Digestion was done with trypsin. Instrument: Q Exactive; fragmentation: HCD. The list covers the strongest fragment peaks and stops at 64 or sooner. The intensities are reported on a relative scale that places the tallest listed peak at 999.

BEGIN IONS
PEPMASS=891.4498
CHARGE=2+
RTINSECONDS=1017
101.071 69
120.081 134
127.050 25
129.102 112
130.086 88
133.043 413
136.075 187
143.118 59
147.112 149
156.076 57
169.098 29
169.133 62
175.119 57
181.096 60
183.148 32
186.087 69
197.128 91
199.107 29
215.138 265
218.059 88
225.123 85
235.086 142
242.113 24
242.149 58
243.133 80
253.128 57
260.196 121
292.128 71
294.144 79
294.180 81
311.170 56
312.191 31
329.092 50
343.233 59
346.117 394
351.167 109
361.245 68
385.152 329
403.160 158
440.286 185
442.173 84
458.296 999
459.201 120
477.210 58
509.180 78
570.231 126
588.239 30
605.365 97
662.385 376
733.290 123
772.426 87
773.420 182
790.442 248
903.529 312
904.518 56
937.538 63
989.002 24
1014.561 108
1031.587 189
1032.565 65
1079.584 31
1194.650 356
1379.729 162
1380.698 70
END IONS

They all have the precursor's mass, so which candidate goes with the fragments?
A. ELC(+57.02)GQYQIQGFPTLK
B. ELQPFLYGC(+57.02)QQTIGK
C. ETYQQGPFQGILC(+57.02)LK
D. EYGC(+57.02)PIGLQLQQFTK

Option A. Matched b and y ion counts: 14 for A, 2 for B, 2 for C and 1 for D.

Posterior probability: 0.99
What each peak is: 101.071 is imm. Q, 120.081 is imm. F, 129.102 is y1-H2O, 130.086 is y1-NH3, 133.043 is imm. C(cam), 136.075 is imm. Y, 147.112 is y1, 181.096 is int PT-H2O, 186.087 is int GQ, 199.107 is int PT, 215.138 is a2, 218.059 is int C(+57.02)G, 225.123 is b2-H2O, 242.149 is int QI, 243.133 is b2, 260.196 is y2, 292.128 is int QY, 294.180 is int PTL-H2O, 312.191 is int PTL, 343.233 is y3-H2O, 346.117 is int C(+57.02)GQ, 361.245 is y3, 385.152 is b3-H2O, 403.160 is b3, 440.286 is y4-H2O, 442.173 is b4-H2O, 458.296 is y4, 459.201 is int LC(+57.02)GQ, 477.210 is int GQYQ, 509.180 is int C(+57.02)GQY, 570.231 is b5-H2O, 588.239 is b5, 605.365 is y5, 662.385 is y6, 733.290 is b6-H2O, 772.426 is y7-H2O, 773.420 is y7-NH3, 790.442 is y7, 903.529 is y8, 1014.561 is y9-NH3, 1031.587 is y9, 1194.650 is y10, 1379.729 is y12